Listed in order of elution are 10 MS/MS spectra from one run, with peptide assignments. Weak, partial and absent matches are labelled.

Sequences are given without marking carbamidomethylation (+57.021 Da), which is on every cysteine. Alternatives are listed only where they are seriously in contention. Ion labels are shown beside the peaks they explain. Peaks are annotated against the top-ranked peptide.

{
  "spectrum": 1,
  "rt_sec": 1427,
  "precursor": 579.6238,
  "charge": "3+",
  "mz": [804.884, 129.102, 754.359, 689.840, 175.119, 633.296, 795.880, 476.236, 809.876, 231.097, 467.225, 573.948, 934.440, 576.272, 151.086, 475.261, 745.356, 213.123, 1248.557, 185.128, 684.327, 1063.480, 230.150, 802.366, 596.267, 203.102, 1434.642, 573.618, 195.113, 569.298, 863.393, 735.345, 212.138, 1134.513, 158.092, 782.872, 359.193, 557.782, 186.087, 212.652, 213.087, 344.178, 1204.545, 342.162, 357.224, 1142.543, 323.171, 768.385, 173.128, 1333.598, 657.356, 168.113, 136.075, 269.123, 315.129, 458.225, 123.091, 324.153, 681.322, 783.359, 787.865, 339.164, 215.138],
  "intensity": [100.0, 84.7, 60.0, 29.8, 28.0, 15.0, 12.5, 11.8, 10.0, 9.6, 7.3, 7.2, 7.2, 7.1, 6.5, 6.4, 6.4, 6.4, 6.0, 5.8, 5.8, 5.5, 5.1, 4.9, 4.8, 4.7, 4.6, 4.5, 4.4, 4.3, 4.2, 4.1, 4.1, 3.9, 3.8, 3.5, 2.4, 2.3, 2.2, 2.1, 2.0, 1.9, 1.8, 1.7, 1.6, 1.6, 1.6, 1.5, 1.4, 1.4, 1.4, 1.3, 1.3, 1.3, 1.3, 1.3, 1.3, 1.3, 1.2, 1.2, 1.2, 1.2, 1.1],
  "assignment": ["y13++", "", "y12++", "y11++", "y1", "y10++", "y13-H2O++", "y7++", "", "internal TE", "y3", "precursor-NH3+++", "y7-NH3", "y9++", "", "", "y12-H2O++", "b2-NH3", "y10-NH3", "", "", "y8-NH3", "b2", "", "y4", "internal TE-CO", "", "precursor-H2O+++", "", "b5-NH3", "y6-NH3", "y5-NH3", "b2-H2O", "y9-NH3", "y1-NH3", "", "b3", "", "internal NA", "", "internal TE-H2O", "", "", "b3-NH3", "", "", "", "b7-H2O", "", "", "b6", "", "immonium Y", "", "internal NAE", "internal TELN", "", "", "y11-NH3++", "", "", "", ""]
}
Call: KTELNAEAQREYER
Certainty: almost certain, 99%

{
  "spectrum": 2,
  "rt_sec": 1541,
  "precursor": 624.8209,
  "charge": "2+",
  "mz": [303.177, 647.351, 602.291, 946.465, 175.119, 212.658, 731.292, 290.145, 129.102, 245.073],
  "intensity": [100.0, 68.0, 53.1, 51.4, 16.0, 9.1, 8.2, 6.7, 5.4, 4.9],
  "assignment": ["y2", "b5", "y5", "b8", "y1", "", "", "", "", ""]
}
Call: IYRVDPSDQR
Certainty: highly likely, 90%

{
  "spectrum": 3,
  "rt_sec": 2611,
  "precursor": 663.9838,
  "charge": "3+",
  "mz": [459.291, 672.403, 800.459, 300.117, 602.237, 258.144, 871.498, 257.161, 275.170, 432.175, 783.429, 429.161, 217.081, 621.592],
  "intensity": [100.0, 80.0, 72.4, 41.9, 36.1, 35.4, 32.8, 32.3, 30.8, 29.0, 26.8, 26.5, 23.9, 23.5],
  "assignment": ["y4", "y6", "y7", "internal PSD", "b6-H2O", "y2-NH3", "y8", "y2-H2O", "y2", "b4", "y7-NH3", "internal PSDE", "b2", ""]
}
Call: TDNTSTPSDEAAQNVALQK
Certainty: highly likely, 90%

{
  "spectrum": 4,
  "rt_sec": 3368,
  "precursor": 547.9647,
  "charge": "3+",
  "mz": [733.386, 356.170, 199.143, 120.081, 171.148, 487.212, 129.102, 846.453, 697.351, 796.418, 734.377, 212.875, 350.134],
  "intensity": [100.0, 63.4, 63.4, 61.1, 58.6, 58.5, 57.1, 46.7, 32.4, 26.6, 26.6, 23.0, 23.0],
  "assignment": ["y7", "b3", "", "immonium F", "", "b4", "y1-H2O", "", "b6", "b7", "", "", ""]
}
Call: FAHMPLVLGETGNKK
Certainty: highly likely, 90%

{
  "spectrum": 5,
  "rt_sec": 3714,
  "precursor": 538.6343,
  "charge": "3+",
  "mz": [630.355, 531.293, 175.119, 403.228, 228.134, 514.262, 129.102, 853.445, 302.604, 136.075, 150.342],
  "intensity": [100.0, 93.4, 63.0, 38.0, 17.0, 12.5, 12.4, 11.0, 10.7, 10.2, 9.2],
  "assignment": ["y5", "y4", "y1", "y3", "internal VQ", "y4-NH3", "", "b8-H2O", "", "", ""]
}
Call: QEKVEVGTIVQLDR
Certainty: highly likely, 90%

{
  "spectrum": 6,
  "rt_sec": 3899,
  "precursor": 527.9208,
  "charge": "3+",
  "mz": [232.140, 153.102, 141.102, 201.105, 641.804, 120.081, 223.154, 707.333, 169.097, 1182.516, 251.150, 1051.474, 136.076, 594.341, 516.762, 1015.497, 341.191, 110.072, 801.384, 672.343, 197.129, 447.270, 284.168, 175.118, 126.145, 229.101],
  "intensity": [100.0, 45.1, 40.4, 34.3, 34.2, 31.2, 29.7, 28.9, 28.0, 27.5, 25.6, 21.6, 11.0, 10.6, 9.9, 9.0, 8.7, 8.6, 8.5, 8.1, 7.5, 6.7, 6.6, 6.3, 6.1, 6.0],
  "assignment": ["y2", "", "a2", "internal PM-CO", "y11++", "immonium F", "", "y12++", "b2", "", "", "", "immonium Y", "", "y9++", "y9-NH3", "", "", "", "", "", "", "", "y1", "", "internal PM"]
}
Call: APMSYPFRDGLDGR
Certainty: highly likely, 90%

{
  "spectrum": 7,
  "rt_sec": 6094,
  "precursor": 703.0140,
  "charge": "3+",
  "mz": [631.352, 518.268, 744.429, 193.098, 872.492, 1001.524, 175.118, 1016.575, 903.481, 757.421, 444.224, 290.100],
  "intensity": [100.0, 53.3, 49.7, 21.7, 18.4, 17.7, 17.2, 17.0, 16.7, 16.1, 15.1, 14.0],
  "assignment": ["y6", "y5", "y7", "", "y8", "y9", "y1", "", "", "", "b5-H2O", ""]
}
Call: FAGSVTVDEEAEQIIANGTR
Certainty: highly likely, 90%

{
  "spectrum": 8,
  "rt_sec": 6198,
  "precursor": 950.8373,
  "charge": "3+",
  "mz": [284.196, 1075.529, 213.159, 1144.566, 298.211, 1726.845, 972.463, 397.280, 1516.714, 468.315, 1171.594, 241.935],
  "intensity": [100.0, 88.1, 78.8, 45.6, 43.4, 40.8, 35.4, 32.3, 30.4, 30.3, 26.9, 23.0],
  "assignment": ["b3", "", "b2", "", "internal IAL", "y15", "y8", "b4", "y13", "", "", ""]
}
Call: VIALLAAETELPITEAKDHFEAQANR
Certainty: about even, 60%

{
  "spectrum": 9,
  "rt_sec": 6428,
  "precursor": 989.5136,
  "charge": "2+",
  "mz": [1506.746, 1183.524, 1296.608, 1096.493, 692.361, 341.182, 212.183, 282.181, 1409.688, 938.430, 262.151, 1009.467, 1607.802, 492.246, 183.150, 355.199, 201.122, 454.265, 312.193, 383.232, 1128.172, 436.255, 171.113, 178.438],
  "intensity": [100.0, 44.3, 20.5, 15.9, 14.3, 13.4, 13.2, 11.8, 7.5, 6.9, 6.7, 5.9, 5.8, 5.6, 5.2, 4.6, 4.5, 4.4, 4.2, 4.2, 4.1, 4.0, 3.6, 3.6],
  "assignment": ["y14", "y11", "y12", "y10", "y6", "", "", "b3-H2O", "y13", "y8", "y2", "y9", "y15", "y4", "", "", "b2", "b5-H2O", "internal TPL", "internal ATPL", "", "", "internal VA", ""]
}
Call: ISVATPLLSSAMDTVTESR
Certainty: almost certain, 99%

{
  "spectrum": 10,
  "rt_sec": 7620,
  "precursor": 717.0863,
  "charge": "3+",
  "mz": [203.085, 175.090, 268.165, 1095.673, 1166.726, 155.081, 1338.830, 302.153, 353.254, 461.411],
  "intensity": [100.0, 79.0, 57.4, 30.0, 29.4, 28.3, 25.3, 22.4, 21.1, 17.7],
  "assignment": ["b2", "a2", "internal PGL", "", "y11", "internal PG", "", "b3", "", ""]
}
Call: AMVEPGLITAAALDAVRPLIK
Certainty: highly likely, 90%

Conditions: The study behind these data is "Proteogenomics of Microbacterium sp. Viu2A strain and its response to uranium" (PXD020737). This one is from Microbacterium sp. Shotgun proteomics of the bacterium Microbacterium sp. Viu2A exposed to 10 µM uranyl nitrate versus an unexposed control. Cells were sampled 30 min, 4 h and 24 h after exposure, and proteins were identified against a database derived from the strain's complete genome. The sample: strain: Viu2A. Protease: trypsin. Source instrument: Q Exactive HF.